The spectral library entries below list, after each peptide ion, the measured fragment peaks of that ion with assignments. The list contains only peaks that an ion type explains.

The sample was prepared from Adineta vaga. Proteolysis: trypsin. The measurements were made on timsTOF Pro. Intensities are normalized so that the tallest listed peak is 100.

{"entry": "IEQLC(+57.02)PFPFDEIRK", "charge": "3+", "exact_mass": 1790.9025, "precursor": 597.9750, "mz": [215.137,243.134,353.185,371.193,517.270,531.226,545.343,574.808,616.308,644.311,654.821,660.367,711.372,741.362,766.398,766.880,775.395,807.439,870.432,888.411,904.492,1131.587,1148.602,1678.823], "abundance": [5,6,4,7,5,21,10,11,6,22,24,15,12,6,11,14,14,14,7,5,100,4,65,13], "label": ["a_2","b_2","b_3-18","b_3","y_8-18(2+)","int EQLC(+57.02)","y_4","y_9(2+)","a_5","b_5","y_10(2+)","y_5","y_11(2+)","b_6","y_12-18(2+)","y_12-17(2+)","y_12(2+)","y_6","b_7-18","b_7","y_7","y_9-17","y_9","y_13"]}
Conf.: high, 99%

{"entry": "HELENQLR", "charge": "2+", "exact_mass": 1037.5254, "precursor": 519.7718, "mz": [267.110,362.185,372.175,485.237,509.240,510.767,512.299,530.309,623.280,659.349,734.313,751.337,772.432,901.472,1038.536], "abundance": [14,6,2,4,11,7,2,14,6,31,3,7,100,84,92], "label": ["b_2","b_3-18","int ELE","int LENQ","b_4","prec-18(2+)","y_4-18","y_4","b_5","y_5","b_6-17","b_6","y_6","y_7","prec"]}
Conf.: high, 99%

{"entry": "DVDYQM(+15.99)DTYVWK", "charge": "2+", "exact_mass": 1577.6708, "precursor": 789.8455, "mz": [330.131,333.191,493.192,543.749,595.326,621.258,625.282,682.796,811.401,958.434,984.364,1069.464,1086.492,1249.569,1346.566], "abundance": [36,53,30,34,26,25,32,39,72,100,24,41,76,51,44], "label": ["b_3","y_2","b_4","y_8(2+)","y_4","b_5","y_9(2+)","y_10(2+)","y_6","y_7","b_8","y_8-17","y_8","y_9","y_10-18"]}
Conf.: high, 99%

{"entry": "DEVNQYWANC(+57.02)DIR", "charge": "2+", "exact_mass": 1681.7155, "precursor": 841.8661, "mz": [245.078,569.221,586.252,670.301,670.796,677.304,719.841,748.342,917.400,934.423,1097.480], "abundance": [12,19,34,18,19,57,24,74,18,100,47], "label": ["b_2","b_5-17","b_5","y_10(2+)","y_10(2+) iso1","y_5","y_11(2+)","y_6","y_7-17","y_7","y_8"]}
Conf.: high, 99%